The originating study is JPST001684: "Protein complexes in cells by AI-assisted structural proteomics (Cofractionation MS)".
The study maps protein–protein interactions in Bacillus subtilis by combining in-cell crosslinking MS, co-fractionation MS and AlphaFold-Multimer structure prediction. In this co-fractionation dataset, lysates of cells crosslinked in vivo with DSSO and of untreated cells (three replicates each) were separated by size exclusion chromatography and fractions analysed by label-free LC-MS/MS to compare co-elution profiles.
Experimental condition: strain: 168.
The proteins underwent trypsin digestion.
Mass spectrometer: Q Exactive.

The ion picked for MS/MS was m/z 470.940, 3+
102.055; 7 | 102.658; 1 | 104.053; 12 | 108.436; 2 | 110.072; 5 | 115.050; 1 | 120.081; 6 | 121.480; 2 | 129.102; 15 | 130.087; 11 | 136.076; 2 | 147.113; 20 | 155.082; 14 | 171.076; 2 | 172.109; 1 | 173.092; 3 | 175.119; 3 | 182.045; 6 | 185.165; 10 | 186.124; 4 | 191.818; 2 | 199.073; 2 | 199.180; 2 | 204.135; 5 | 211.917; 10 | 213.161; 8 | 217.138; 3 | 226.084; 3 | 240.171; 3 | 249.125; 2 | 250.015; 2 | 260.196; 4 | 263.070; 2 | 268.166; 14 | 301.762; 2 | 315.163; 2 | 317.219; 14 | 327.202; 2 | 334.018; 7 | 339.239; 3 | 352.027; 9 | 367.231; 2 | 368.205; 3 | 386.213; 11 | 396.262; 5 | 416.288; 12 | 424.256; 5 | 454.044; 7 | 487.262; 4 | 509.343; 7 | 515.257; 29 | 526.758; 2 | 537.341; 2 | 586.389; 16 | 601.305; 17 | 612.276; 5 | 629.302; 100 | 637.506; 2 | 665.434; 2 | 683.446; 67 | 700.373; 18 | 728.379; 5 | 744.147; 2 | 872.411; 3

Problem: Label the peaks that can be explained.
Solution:
- b6+, 629.302
- y7+, 683.446
- b5+, 515.257
- y1+, 147.113
- a7+, 700.373
- a6+, 601.305
- y6+, 586.389
- y1-H2O+, 129.102
- internal-PGI, 268.166
- internal-PG, 155.082
- y3+, 317.219
- y4+, 416.288
- b4+, 386.213
- y1-NH3+, 130.087
- internal-IV-CO, 185.165
- internal-IV, 213.161
- imm(E), 102.055
- b7+, 728.379
- internal-PGIVG, 424.256
- b6-NH3+, 612.276
- y2+, 260.196
- a5+, 487.262
- b4-H2O+, 368.205
- internal-VPGI, 367.231
- internal-PGIVGL, 537.341
- b5-H2O++, 249.125
- internal-GIVG, 327.202

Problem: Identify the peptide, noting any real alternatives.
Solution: RAGTENVPGIVGLK, probability 99%

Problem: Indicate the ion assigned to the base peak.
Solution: What appears at m/z 629.302 is b6+, namely the first 6 residues (RAGTEN), charge 1+.

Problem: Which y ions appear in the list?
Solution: y1, y2, y3, y4, y6 and y7.

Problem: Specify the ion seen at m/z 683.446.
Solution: The m/z 683.446 peak is y7+, meaning the last 7 residues (PGIVGLK), charge 1+.

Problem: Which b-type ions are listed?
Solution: b4, b5, b6 and b7.